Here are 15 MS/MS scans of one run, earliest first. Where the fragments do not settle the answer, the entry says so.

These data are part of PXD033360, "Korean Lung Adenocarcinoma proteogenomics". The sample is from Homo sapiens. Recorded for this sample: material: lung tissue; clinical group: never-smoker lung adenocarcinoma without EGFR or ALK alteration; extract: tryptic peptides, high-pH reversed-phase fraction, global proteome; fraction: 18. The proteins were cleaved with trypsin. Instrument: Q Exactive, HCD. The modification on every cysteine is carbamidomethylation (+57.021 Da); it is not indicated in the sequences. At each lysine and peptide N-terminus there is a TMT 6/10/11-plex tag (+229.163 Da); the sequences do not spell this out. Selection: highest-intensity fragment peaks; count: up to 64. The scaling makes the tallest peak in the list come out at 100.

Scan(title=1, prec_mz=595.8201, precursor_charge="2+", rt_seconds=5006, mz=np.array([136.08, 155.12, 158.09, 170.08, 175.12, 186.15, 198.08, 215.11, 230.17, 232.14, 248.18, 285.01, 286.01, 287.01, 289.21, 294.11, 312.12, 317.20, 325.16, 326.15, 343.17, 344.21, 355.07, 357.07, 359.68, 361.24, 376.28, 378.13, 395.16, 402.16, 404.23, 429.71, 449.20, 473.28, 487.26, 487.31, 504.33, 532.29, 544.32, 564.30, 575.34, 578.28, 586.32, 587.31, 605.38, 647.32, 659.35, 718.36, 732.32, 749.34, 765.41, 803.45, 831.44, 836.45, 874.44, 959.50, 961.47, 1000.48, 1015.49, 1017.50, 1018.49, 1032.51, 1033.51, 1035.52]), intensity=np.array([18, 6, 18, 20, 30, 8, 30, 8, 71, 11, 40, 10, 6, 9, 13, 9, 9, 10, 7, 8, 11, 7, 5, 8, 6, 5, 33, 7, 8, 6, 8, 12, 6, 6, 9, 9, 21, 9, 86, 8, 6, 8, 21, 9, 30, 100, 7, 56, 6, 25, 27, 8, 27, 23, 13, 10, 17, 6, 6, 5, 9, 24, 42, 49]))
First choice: SSQDALQGR
Reliability: 99%
Calculated monoisotopic mass: 1189.6254 Da
Intensity explained: 45%
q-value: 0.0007
Termini: one end was not made by the enzyme
Residues the ladder does not order: none
What each peak is: 158.09 y1-NH3 | 175.12 y1 | 215.11 y2-NH3 | 230.17 cleaved tag | 232.14 y2 | 289.21 a1 | 317.20 b1 | 343.17 y3-NH3 | 402.16 SQDA internal | 404.23 b2 | 473.28 y4 | 532.29 b3 | 544.32 y5 | 587.31 p-NH3^2+ | 647.32 b4 | 659.35 y6 | 718.36 b5 | 803.45 a6 | 831.44 b6 | 874.44 y8 | 959.50 b7

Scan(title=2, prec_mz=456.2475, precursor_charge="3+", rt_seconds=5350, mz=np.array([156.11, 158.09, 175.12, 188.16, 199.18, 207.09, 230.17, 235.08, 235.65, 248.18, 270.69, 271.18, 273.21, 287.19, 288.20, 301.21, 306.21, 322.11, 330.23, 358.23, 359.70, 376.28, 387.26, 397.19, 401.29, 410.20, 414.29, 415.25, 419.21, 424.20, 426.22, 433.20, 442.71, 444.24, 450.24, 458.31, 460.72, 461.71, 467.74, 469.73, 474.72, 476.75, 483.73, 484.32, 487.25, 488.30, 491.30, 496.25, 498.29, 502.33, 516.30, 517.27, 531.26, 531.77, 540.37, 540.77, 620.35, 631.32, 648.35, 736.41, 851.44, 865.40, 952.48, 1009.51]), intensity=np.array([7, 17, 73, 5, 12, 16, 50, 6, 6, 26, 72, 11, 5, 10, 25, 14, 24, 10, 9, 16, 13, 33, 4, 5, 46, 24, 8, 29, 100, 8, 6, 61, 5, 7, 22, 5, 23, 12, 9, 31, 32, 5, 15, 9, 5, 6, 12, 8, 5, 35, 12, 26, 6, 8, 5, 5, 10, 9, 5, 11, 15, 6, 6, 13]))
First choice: GAGTDD[-18.0106]HTLIR
Reliability: 85%
Calculated monoisotopic mass: 1365.7204 Da
Intensity explained: 56%
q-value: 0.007
Residues the ladder does not order: D6-H7
What each peak is: 158.09 y1-NH3 | 175.12 y1 | 207.09 D[-18.0106]H-CO internal | 230.17 cleaved tag | 235.08 D[-18.0106]H internal | 271.18 y2-NH3 | 287.19 b1 | 288.20 y2 | 330.23 a2 | 358.23 b2 | 359.70 y6-H2O^2+ | 387.26 a3 | 401.29 y3 | 415.25 b3 | 424.20 b7-H2O^2+ | 426.22 y7^2+ | 433.20 b7^2+ | 450.24 p-H2O^3+ | 467.74 y8-H2O^2+ | 474.72 b8-H2O^2+ | 476.75 y8^2+ | 483.73 b8^2+ | 484.32 y4-H2O | 488.30 a4 | 496.25 y9-H2O^2+ | 498.29 b4-H2O | 502.33 y4 | 516.30 b4 | 531.26 b9-H2O^2+ | 531.77 y10-H2O^2+ | 540.77 y10^2+ | 631.32 b5 | 736.41 y6 | 851.44 y7 | 865.40 b7 | 952.48 y8 | 1009.51 y9

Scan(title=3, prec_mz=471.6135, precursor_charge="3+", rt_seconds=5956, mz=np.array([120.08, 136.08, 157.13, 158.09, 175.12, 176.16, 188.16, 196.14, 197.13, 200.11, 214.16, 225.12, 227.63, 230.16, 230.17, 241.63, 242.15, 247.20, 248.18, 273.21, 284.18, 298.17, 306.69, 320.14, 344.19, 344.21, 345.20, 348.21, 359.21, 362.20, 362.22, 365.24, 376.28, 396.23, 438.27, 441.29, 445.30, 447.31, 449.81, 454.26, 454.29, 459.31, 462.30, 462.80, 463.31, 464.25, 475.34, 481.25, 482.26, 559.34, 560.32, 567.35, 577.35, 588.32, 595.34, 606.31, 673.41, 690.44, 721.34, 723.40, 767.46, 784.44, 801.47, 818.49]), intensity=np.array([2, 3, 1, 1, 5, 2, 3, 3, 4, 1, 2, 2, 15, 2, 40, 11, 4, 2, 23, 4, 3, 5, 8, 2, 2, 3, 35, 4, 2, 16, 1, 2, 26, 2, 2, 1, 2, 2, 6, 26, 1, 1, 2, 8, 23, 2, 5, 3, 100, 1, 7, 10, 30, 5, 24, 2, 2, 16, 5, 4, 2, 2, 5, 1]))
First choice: DHIQLNSK
Reliability: 99%
Calculated monoisotopic mass: 1411.8189 Da
Intensity explained: 72%
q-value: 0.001
Termini: one end was not made by the enzyme
Residues the ladder does not order: none
What each peak is: 214.16 IQ-CO internal | 230.17 cleaved tag | 241.63 b2^2+ | 242.15 IQ internal | 298.17 b3^2+ | 345.20 b1 | 362.20 b4^2+ | 376.28 y1 | 445.30 y2-H2O | 454.26 a2 | 463.31 y2 | 464.25 b2-H2O | 482.26 b2 | 559.34 y3-H2O | 560.32 y3-NH3 | 567.35 a3 | 577.35 y3 | 595.34 b3 | 673.41 y4-NH3 | 690.44 y4 | 723.40 b4 | 801.47 y5-NH3 | 818.49 y5

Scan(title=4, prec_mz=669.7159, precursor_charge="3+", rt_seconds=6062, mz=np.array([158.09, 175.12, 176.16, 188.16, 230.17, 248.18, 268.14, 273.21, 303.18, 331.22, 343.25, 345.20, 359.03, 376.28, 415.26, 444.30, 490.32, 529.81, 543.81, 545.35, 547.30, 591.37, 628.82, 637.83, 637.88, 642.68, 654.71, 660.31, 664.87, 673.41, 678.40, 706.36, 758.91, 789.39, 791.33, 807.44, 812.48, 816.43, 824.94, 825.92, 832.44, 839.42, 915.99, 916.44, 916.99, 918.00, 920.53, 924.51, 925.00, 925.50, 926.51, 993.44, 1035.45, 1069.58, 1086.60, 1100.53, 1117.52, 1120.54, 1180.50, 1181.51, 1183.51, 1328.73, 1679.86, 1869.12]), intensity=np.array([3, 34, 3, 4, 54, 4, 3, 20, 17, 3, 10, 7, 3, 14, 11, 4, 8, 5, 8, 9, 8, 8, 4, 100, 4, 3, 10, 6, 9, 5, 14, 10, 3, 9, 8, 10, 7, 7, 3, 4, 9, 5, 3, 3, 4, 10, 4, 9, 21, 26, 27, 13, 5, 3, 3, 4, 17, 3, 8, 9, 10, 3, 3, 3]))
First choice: LTTQRQEIESTNK via the M+1 peak
Reliability: 99%
Calculated monoisotopic mass: 2005.1210 Da
Intensity explained: 30%
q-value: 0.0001
Residues the ladder does not order: Q6-E7
What each peak is: 230.17 cleaved tag | 343.25 b1 | 376.28 y1 | 415.26 b5^2+ | 444.30 b2 | 490.32 y2 | 543.81 b7^2+ | 545.35 b3 | 591.37 y3 | 664.87 b9^2+ | 673.41 b4 | 678.40 y4 | 758.91 b11^2+ | 807.44 y5 | 812.48 b5-NH3 | 832.44 y12^2+ | 920.53 y6 | 1069.58 b7-NH3 | 1086.60 b7 | 1328.73 b9

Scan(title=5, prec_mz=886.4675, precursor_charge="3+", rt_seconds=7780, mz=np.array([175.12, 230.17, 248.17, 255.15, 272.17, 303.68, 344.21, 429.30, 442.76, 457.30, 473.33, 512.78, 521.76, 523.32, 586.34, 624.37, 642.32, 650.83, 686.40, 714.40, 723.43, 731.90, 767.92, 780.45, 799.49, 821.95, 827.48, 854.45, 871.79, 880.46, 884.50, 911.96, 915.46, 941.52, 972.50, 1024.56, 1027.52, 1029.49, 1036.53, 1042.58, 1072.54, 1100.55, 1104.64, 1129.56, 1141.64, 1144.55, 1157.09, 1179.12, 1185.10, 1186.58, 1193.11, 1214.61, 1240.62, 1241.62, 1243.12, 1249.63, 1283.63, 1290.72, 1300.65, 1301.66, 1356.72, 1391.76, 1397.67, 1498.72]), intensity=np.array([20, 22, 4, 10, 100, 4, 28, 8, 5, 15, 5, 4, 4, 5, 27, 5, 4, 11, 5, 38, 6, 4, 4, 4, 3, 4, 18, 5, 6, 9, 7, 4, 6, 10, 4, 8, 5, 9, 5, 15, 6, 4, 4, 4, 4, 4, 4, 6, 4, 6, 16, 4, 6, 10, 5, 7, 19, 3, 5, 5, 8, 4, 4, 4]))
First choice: NLEQLGGTVTNPGGSGTSSRLEPR via the M+1 peak
Reliability: 99%
Calculated monoisotopic mass: 2655.3779 Da
Intensity explained: 76%
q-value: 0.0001
Residues the ladder does not order: T10-N11, P12-E22
What each peak is: 175.12 y1 | 230.17 cleaved tag | 255.15 y2-NH3 | 272.17 y2 | 344.21 b1 | 429.30 a2 | 457.30 b2 | 586.34 b3 | 642.32 y13-NH3^2+ | 650.83 y13^2+ | 686.40 a4 | 714.40 b4 | 799.49 a5 | 827.48 b5 | 880.46 p-NH3^3+ | 884.50 b6 | 915.46 y19^2+ | 941.52 b7 | 1024.56 b8-H2O | 1027.52 y21-NH3^2+ | 1042.58 b8 | 1072.54 y10-NH3 | 1100.55 y22^2+ | 1129.56 y11-NH3 | 1141.64 b9 | 1157.09 y23^2+ | 1186.58 y12-NH3 | 1193.11 b22^2+ | 1283.63 y13-NH3 | 1300.65 y13 | 1301.66 y13 13C | 1356.72 b11 | 1397.67 y14-NH3 | 1498.72 y15-NH3

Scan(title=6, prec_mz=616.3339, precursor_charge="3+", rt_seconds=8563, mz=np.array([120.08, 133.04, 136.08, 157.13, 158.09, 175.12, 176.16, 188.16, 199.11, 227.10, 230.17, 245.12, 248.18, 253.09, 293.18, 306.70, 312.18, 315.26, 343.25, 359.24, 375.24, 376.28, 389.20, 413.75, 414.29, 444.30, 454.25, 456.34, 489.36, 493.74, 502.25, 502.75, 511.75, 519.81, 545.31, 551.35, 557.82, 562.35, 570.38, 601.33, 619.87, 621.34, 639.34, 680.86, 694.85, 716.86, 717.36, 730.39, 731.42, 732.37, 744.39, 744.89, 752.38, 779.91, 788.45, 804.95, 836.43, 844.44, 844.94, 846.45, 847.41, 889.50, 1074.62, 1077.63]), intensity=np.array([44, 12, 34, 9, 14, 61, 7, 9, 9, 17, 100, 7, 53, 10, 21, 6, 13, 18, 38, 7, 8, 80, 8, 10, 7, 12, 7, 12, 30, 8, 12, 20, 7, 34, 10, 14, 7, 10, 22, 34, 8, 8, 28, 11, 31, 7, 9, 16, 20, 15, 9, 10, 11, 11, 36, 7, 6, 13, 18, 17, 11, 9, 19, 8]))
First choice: LLNCLRDCNVAIR via the M+1 peak
Reliability: 90%
Calculated monoisotopic mass: 1844.9916 Da
Intensity explained: 32%
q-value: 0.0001
Residues the ladder does not order: C4-R6, C8-N9
What each peak is: 133.04 Imm-C(cam) | 158.09 y1-NH3 | 175.12 y1 | 230.17 cleaved tag | 315.26 a1 | 343.25 b1 | 359.24 y3 | 456.34 b2 | 493.74 y8-NH3^2+ | 557.82 b7^2+ | 570.38 b3 | 694.85 b9^2+ | 744.39 b10^2+ | 744.89 b10^2+ 13C | 752.38 y12^2+ | 779.91 b11^2+ | 847.41 y7

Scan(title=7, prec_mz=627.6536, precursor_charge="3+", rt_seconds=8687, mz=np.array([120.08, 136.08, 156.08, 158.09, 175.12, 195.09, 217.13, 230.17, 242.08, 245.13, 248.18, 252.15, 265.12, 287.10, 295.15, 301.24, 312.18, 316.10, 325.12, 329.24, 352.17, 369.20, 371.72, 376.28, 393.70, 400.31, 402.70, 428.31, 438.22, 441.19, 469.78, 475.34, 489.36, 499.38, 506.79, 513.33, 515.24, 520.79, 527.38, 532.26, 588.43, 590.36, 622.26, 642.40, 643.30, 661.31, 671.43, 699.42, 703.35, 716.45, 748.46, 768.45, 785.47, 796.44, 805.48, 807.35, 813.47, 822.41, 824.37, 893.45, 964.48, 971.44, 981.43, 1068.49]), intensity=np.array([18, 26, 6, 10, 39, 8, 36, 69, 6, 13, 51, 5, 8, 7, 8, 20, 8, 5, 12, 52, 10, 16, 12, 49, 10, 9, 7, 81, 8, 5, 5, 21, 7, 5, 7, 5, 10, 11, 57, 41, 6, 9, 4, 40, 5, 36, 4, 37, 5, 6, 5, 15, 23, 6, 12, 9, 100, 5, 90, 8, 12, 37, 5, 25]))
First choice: VVVN[+0.9840]GNPFYEYGHR
Reliability: 99%
Calculated monoisotopic mass: 1879.9420 Da
Intensity explained: 74%
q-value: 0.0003
Residues the ladder does not order: none
What each peak is: 120.08 Imm-F | 136.08 Imm-Y | 158.09 y1-NH3 | 175.12 y1 | 195.09 GH internal | 217.13 PF-CO internal | 230.17 cleaved tag | 245.13 PF internal | 287.10 N[+0.9840]GN internal | 295.15 y2-NH3 | 301.24 a1 | 312.18 y2 | 329.24 b1 | 352.17 y3-NH3 | 369.20 y3 | 400.31 a2 | 428.31 b2 | 499.38 a3 | 515.24 y4-NH3 | 527.38 b3 | 532.26 y4 | 642.40 b4 | 643.30 y5-H2O | 661.31 y5 | 671.43 a5 | 699.42 b5 | 785.47 a6 | 796.44 b6-NH3 | 807.35 y6-NH3 | 813.47 b6 | 824.37 y6 | 971.44 y7 | 1068.49 y8

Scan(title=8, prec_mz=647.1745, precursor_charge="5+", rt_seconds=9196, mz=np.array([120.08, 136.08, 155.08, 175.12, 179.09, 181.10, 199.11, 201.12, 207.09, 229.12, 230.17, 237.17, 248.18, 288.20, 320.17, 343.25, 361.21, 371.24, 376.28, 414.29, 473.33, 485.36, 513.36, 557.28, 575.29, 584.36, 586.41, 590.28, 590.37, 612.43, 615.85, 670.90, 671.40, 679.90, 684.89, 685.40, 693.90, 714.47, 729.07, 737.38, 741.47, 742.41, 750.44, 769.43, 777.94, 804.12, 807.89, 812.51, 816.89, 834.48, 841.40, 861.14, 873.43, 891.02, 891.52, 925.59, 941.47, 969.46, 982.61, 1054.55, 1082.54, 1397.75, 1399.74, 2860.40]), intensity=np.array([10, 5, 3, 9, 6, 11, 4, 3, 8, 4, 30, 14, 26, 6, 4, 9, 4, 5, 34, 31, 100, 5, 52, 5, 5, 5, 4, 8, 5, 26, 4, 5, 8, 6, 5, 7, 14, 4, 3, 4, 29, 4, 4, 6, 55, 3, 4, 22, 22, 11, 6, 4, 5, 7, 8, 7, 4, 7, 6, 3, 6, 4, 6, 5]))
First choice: LAVVEALGPM[+15.9949]SHLLPSERLEEQLPK via the M+1 peak
Reliability: 75%
Competing matches: LAVVEALGP[+15.9949]MSHLLPSERLEEQLPK via the M+1 peak [10%]
What each peak is for the leading candidate: 155.08 GP internal | 201.12 VE-CO internal | 229.12 VE internal | 230.17 cleaved tag | 237.17 y2^2+ | 343.25 b1 | 376.28 y1 | 414.29 b2 | 473.33 y2 | 485.36 a3 | 513.36 b3 | 586.41 y3 | 612.43 b4 | 714.47 y4 | 741.47 b5 | 777.94 y11^2+ | 812.51 b6 | 834.48 y12^2+ | 891.02 y13^2+ | 891.52 y13^2+ 13C | 925.59 b7 | 982.61 b8

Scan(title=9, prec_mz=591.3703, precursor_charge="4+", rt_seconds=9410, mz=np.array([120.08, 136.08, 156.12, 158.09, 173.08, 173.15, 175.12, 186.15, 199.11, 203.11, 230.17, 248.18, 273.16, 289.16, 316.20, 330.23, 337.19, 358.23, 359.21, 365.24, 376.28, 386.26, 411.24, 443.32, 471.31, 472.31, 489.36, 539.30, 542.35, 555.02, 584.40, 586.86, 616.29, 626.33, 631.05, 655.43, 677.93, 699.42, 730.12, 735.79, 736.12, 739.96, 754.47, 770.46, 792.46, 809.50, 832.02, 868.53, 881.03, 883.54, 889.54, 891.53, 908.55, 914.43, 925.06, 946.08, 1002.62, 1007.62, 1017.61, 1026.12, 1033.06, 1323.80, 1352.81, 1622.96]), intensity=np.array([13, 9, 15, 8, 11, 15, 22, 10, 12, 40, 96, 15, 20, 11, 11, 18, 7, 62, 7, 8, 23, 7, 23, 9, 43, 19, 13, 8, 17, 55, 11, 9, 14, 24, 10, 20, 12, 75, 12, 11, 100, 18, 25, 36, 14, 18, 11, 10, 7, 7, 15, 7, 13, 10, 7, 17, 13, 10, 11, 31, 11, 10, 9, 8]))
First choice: QIIDAINKVVYKGGR via the M+1 peak
Reliability: 99%
Calculated monoisotopic mass: 2360.4512 Da
Intensity explained: 51%
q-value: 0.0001
Residues the ladder does not order: N7-K8, V10-K12
What each peak is: 136.08 Imm-Y | 158.09 y1-NH3 | 175.12 y1 | 230.17 cleaved tag | 289.16 y3 | 330.23 a1 | 358.23 b1 | 443.32 a2 | 471.31 b2 | 472.31 NK internal | 555.02 y11^3+ | 584.40 b3 | 586.86 p-NH3^4+ | 631.05 y13^3+ | 677.93 b8^2+ | 699.42 b4 | 739.96 y9^2+ | 770.46 b5 | 792.46 y5-NH3 | 832.02 y11^2+ | 881.03 y12-NH3^2+ | 883.54 b6 | 889.54 y12^2+ | 891.53 y6-NH3 | 908.55 y6 | 946.08 y13^2+ | 1002.62 y14^2+ | 1007.62 y7

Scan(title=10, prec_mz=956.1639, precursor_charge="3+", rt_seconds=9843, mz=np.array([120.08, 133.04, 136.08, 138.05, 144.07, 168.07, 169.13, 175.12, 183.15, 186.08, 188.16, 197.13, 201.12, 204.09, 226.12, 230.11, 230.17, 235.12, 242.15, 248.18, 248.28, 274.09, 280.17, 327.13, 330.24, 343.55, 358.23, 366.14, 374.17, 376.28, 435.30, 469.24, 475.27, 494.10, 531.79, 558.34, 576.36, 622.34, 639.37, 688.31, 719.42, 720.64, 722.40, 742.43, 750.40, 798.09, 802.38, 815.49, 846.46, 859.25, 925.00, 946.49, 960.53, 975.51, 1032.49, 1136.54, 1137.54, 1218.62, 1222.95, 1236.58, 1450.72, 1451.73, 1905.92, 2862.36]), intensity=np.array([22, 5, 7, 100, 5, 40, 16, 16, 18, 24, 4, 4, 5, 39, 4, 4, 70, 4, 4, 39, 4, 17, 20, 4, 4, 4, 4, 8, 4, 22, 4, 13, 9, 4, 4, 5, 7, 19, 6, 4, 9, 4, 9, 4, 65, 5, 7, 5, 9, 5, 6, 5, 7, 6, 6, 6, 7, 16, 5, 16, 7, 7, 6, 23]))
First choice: ASSFQPISGNPVTLTCETQLSLER via the M+2 peak
Reliability: 90%
Calculated monoisotopic mass: 2863.4589 Da
Intensity explained: 35%
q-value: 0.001
Residues the ladder does not order: A1-S3, P6-I7, S8-N10, P11-V12, T13-L14, T15-C16, T18-E23
What each peak is: 120.08 Imm-F | 133.04 Imm-C(cam) | 175.12 y1 | 230.17 cleaved tag | 469.24 PISGN internal | 475.27 b3 | 622.34 b4 | 722.40 a5 | 750.40 b5 | 846.46 y7 | 960.53 b7 | 975.51 y8 | 1218.62 b10 | 1236.58 y10 | 1450.72 y12 | 1451.73 y12 13C

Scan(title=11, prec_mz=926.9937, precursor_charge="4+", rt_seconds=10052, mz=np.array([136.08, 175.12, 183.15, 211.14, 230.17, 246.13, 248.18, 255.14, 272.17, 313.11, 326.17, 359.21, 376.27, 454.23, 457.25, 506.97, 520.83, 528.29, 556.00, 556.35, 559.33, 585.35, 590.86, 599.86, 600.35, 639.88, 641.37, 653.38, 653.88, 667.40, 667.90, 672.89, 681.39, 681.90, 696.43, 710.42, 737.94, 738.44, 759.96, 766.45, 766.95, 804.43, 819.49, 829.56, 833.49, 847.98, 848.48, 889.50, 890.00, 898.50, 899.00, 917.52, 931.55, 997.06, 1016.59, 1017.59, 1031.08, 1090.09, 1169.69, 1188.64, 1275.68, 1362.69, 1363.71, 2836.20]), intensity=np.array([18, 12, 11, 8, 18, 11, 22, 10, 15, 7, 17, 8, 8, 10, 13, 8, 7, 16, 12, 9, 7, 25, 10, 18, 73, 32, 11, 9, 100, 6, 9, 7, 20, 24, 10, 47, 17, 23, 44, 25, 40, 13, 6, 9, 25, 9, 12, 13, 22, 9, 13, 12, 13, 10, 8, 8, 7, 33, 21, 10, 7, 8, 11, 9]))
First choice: EIQLRWGPPLVDGGSPISCYSVEMSPIEK via the M+2 peak
Reliability: 60%
What each peak is: 136.08 Imm-Y | 230.17 cleaved tag | 359.21 b1 | 376.27 y1 | 653.88 b9^2+ | 710.42 b10^2+ | 759.96 b11^2+

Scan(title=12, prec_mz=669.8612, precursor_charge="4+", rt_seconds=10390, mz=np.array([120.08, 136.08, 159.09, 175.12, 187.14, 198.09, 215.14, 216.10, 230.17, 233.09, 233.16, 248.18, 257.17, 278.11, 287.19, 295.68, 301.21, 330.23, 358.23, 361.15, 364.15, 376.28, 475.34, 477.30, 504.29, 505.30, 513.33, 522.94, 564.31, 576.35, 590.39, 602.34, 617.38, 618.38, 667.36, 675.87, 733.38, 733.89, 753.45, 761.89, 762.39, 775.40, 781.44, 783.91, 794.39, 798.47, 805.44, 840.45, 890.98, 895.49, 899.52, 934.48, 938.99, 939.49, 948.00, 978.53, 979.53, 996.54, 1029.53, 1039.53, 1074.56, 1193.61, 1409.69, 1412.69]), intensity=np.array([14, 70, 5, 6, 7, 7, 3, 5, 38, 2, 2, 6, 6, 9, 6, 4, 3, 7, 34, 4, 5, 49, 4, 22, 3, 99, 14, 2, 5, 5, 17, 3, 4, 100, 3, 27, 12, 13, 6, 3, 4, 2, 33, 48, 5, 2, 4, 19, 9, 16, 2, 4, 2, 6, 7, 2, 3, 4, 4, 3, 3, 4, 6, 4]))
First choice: GAFIYNTLTDFIREEYHK via the M+1 peak
Reliability: 99%
Calculated monoisotopic mass: 2674.4161 Da
Intensity explained: 89%
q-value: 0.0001
Residues the ladder does not order: I12-R13, E15-Y16
What each peak is: 120.08 Imm-F | 136.08 Imm-Y | 187.14 TL-CO internal | 198.09 NT-H2O internal | 215.14 TL internal | 216.10 NT internal | 230.17 cleaved tag | 257.17 y2^2+ | 278.11 YN internal | 287.19 b1 | 330.23 a2 | 358.23 b2 | 364.15 TDF internal | 376.28 y1 | 477.30 a3 | 505.30 b3 | 513.33 y2 | 522.94 y10^3+ | 590.39 a4 | 602.34 y7^2+ | 618.38 b4 | 667.36 y8-NH3^2+ | 675.87 y8^2+ | 733.38 y9^2+ | 733.89 y9^2+ 13C | 753.45 a5 | 775.40 y10-NH3^2+ | 781.44 b5 | 783.91 y10^2+ | 805.44 y4 | 840.45 y11^2+ | 890.98 y12^2+ | 895.49 b6 | 934.48 y5 | 938.99 y13-H2O^2+ | 939.49 y13-NH3^2+ | 948.00 y13^2+ | 978.53 b7-H2O | 979.53 b7-H2O 13C | 996.54 b7 | 1029.53 y14^2+

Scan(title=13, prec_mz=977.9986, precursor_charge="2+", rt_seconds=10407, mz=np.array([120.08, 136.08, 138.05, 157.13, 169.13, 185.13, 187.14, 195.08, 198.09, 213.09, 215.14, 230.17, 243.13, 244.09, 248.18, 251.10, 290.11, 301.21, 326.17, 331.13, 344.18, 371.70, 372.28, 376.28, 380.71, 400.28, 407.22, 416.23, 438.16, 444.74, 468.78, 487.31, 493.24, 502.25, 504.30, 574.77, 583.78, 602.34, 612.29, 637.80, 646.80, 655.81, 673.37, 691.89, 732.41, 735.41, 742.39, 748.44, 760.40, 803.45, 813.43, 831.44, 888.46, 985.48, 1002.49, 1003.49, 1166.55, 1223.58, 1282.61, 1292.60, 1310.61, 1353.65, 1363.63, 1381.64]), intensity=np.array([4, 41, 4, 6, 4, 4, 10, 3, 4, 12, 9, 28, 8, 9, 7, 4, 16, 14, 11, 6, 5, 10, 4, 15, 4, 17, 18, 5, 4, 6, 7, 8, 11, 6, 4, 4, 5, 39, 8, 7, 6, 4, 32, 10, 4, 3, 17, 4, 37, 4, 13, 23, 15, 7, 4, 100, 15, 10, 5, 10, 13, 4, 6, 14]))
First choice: AVSDASAGDYGSAIETLV
Reliability: 99%
Calculated monoisotopic mass: 1953.9734 Da
Intensity explained: 73%
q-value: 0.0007
Termini: one end was not made by the enzyme
Residues the ladder does not order: I14-V18
What each peak is: 136.08 Imm-Y | 157.13 AI-CO internal | 185.13 AI internal | 187.14 TL-CO internal | 215.14 TL internal | 230.17 cleaved tag | 243.13 IE internal | 244.09 AGD internal | 301.21 b1 | 326.17 IET-H2O internal | 331.13 SAGD internal | 344.18 IET internal | 372.28 a2 | 400.28 b2 | 487.31 b3 | 602.34 b4 | 673.37 b5 | 732.41 y7 | 742.39 b6-H2O | 760.40 b6 | 803.45 a7 | 813.43 b7-H2O | 831.44 b7 | 888.46 b8 | 985.48 b9-H2O | 1003.49 b9 | 1166.55 b10 | 1223.58 b11 | 1282.61 y13 | 1292.60 b12-H2O | 1310.61 b12 | 1353.65 y14 | 1363.63 b13-H2O | 1381.64 b13

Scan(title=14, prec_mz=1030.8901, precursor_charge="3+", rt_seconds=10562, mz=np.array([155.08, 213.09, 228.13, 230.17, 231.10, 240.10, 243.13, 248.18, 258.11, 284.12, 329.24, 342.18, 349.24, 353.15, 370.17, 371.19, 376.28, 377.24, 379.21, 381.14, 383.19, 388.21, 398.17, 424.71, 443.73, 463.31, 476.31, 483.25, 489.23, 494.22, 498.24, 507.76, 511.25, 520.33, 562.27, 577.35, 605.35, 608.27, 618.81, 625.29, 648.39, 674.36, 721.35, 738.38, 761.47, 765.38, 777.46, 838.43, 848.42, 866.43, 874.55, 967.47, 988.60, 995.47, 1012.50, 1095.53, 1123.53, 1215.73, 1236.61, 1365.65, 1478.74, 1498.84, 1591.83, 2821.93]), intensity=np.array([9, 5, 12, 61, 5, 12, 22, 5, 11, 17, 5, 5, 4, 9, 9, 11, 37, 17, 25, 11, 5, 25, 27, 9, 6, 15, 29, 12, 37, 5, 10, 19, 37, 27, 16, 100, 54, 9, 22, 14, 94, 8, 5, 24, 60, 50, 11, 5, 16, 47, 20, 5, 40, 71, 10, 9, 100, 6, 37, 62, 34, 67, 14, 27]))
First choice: FVECTEQLELLPGENINLLAGGSK via the M+1 peak
Reliability: 99%
Calculated monoisotopic mass: 3088.6520 Da
Intensity explained: 80%
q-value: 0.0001
Residues the ladder does not order: P12-E14, N15-I16
What each peak is: 155.08 PG internal | 213.09 TE-H2O internal | 228.13 NI internal | 230.17 cleaved tag | 231.10 TE internal | 240.10 EQ-H2O internal | 243.13 LE internal | 258.11 EQ internal | 284.12 PGE internal | 342.18 NIN internal | 349.24 a1 | 371.19 EQL internal | 376.28 y1 | 377.24 b1 | 398.17 PGEN internal | 463.31 y2 | 476.31 b2 | 511.25 PGENI internal | 520.33 y3 | 577.35 y4 | 605.35 b3 | 625.29 PGENIN internal | 648.39 y5 | 761.47 y6 | 765.38 b4 | 838.43 a5 | 848.42 b5-H2O | 866.43 b5 | 874.55 y7 | 967.47 a6 | 988.60 y8 | 995.47 b6 | 1095.53 a7 | 1123.53 b7 | 1215.73 y10 | 1236.61 b8 | 1365.65 b9 | 1478.74 b10 | 1498.84 y13 | 1591.83 b11

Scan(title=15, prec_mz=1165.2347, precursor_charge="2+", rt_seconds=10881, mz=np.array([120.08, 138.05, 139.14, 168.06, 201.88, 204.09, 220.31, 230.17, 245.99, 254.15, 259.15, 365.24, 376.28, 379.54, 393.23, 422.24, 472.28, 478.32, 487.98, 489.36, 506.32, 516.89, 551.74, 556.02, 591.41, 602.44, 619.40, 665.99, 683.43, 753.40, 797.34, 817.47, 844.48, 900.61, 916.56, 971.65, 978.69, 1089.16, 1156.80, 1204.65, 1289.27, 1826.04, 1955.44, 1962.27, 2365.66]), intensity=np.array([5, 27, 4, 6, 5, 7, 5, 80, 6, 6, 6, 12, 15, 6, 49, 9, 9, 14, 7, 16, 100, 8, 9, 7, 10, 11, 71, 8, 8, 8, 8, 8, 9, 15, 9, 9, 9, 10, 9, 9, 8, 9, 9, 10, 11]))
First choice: YLLPLSALGTVAGAAVLLK via the M+1 peak
Reliability: 99%
Calculated monoisotopic mass: 2327.4598 Da
Intensity explained: 61%
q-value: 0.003
Residues the ladder does not order: P4-S6, A7-V11, G13-V16
What each peak is: 230.17 cleaved tag | 365.24 a1 | 376.28 y1 | 393.23 b1 | 478.32 a2 | 489.36 y2 | 506.32 b2 | 591.41 a3 | 602.44 y3 | 619.40 b3 | 900.61 y7 | 916.56 b6 | 971.65 y8